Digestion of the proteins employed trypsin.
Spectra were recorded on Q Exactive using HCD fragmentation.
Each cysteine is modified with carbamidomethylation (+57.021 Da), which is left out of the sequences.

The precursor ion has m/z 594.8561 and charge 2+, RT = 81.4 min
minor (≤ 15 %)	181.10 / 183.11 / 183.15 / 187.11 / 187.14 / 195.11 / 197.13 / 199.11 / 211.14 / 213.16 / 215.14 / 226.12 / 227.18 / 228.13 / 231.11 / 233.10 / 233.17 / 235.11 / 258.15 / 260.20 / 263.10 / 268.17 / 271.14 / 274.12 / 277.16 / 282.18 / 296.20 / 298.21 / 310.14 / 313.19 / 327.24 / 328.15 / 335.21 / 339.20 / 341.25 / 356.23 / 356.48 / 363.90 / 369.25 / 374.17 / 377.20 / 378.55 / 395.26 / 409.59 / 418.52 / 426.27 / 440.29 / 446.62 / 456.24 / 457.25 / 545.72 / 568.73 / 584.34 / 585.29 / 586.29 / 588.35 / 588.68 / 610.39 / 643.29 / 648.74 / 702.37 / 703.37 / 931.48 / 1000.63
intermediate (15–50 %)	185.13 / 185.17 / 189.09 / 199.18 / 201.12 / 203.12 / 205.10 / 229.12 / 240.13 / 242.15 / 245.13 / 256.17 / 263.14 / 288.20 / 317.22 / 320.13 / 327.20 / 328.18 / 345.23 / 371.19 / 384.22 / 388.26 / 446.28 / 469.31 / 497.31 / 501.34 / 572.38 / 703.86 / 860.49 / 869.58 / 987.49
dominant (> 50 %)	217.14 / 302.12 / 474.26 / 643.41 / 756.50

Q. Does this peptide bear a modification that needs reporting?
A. No modifications to list.

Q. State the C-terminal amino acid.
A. K = lysine.

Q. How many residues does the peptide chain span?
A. 12 residues long.

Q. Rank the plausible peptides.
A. STMIIAALAGIK - 0.99

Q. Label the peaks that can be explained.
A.
189.09	b2
242.15	int(LAG)
256.17	int(IAA)
260.20	y2
298.21	int(IIA)
302.12	b3-18
313.19	int(ALAG)
317.22	y3
320.13	b3
327.20	int(AALA)
369.25	int(IIAA)
388.26	y4
501.34	y5
572.38	y6
643.41	y7
756.50	y8
869.58	y9
1000.63	y10